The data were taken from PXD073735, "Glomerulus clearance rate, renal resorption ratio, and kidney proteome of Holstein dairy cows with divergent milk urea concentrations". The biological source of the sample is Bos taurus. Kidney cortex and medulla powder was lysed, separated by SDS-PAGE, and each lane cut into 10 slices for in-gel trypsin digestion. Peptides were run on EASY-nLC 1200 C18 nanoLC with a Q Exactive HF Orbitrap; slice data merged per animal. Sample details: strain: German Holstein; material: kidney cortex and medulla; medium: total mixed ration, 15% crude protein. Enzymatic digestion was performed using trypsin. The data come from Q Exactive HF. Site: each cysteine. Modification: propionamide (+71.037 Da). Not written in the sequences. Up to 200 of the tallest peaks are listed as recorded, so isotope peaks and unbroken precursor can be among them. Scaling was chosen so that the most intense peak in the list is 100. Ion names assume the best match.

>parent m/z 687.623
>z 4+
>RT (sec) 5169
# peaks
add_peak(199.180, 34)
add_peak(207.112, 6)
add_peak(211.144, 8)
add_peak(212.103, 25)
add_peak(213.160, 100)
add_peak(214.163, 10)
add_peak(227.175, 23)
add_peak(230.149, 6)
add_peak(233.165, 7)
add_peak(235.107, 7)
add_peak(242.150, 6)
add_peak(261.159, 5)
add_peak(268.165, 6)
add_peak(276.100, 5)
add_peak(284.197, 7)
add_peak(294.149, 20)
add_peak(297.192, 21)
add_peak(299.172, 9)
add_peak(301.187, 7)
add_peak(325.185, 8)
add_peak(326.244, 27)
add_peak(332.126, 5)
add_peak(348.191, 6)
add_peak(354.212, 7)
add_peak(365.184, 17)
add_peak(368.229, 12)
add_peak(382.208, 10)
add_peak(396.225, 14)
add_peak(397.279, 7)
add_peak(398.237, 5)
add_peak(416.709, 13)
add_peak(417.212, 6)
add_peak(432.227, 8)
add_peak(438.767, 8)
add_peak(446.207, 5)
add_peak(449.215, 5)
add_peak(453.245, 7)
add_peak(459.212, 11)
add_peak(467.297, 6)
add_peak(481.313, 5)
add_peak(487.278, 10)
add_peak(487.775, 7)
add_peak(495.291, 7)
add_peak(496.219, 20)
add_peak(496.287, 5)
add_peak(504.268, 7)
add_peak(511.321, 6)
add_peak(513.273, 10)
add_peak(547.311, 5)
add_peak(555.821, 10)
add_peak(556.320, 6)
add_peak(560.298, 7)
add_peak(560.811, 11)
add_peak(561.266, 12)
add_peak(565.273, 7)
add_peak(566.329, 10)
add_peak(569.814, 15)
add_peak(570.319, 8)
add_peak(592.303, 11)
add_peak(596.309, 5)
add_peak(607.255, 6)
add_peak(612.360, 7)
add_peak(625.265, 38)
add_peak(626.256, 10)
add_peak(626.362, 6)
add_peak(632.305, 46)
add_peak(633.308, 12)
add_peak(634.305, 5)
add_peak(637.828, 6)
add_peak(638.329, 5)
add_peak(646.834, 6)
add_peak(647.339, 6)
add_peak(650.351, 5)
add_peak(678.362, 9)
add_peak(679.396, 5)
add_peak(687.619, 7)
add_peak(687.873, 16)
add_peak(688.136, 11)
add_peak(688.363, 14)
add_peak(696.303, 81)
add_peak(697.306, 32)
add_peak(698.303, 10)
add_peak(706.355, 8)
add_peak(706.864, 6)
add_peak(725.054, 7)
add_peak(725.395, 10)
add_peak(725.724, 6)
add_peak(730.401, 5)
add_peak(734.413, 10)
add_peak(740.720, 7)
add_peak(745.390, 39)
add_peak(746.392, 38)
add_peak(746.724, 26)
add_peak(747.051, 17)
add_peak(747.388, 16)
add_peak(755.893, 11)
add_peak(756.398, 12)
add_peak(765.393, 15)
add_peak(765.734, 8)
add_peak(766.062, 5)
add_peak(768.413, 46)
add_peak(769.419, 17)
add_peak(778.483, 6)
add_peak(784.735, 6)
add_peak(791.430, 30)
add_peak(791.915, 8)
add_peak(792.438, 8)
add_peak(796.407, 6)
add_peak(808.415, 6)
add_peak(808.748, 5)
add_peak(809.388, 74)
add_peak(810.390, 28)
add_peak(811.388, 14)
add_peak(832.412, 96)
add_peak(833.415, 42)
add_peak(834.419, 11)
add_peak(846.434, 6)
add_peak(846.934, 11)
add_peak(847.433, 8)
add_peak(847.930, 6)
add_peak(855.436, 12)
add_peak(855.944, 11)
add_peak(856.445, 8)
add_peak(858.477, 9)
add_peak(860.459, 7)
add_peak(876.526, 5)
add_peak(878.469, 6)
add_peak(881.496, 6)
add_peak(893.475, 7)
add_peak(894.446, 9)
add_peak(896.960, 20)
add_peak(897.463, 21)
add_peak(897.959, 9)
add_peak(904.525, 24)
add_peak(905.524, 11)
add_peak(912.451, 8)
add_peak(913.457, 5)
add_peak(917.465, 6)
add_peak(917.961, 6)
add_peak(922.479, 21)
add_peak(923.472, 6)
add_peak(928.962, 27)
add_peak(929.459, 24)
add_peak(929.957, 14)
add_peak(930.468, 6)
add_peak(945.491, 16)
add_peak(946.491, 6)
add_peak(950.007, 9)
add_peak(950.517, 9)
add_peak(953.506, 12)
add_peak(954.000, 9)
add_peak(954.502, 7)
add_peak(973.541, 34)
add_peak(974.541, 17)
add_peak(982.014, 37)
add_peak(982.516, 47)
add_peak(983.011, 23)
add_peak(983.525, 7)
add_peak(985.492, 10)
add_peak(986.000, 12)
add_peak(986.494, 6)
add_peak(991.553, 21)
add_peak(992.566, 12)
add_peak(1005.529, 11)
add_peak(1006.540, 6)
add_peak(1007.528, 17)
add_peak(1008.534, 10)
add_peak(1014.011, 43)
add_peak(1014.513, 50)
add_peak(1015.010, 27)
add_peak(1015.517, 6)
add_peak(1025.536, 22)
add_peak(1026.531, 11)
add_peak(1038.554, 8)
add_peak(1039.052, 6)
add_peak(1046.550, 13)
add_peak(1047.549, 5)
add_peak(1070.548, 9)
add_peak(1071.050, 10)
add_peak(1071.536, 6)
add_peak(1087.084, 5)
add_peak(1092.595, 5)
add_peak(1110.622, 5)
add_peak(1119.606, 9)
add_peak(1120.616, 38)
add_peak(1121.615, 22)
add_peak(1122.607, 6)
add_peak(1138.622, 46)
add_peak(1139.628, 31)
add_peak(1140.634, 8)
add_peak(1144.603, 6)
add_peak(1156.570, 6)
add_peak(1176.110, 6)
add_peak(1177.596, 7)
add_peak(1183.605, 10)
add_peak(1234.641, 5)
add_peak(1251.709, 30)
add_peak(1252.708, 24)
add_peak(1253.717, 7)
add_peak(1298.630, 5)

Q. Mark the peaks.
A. y3 +HM[Oxidation]R (459.212) | y6 +PYL (832.412) | y6^2+ (416.709) | y7 +I (945.491) | y8 +T (1046.550) | y9 +H (1183.605) | y9^2+ (592.303) | y10 +D (1298.630) | y11^2+ +L (706.355) | y12^2+ +V (755.893) | y12^3+ (504.268) | y14^2+ +QA (855.436) | y15^2+ +M[Oxidation] (928.962) | y16^2+ +I (985.492) | y17^2+ +G (1014.011) | y18^2+ +L (1070.548) | y20^3+ +GP (765.393) | y21^2+ +G (1176.110) | b2 +LV (213.160) | b3 +L (326.244) | b4 +A (397.279) | b6 +GG (511.321) | b9 +PLG (778.483) | y6-CH4SO (768.413) | y7-CH4SO (881.496) | y9-CH4SO (1119.606) | y14-H2O^2+ (846.434) | y14-NH3^2+ (846.934) | y15-CH4SO^2+ (896.960) | y16-CH4SO^2+ (953.506) | y17-CH4SO^2+ (982.014) | y18-CH4SO^2+ (1038.554) | b18-NH3^2+ (893.475) | b19-NH3^2+ (950.007) | precursor^4+ (687.619) | GGP internal (212.103) | LAG internal (242.150) | GPL internal (268.165) | VLA internal (284.197) | QAV internal (299.172) | GGPL internal (325.185) | GIM[Oxidation]Q internal (446.207) | b2 13C (214.163) | y6^2+ 13C (417.212) | precursor^4+ 13C (687.873) | y12^2+ 13C (756.398) | y20^3+ 13C (765.734) | y6-CH4SO 13C (769.419) | y6 13C (833.415) | y6 13C2 (834.419) | y14-NH3^2+ 13C (847.433) | y14-NH3^2+ 13C2 (847.930) | y14^2+ 13C (855.944) | y14^2+ 13C2 (856.445) | y15-CH4SO^2+ 13C (897.463) | y15-CH4SO^2+ 13C2 (897.959) | y15^2+ 13C (929.459) | y15^2+ 13C2 (929.957) | y7 13C (946.491) | b19-NH3^2+ 13C (950.517) | y16-CH4SO^2+ 13C (954.000) | y16-CH4SO^2+ 13C2 (954.502) | y17-CH4SO^2+ 13C (982.516) | y17-CH4SO^2+ 13C2 (983.011) | y16^2+ 13C (986.000) | y16^2+ 13C2 (986.494) | y17^2+ 13C (1014.513) | y17^2+ 13C2 (1015.010) | y17^2+ 13C3 (1015.517) | y18-CH4SO^2+ 13C (1039.052) | y8 13C (1047.549) | y18^2+ 13C (1071.050)

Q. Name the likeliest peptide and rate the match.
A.
  LVLAGGPLGIM[Oxidation]QAVLDHTIPYLHM[Oxidation]R, probability 99%
Probably mixed in: LLIEHQGISFLLAEMAM[Oxidation]K, 3+, precursor 687.37. Ions: b2 (227.175) | y2 (294.149) | y3 (365.184) | y5 (625.265) | y6 (696.303) | b6 (734.413) | y7 (809.388) | b8 (904.525) | b9 (991.553) | b10 (1138.622) | y10 (1156.570) | b11 (1251.709)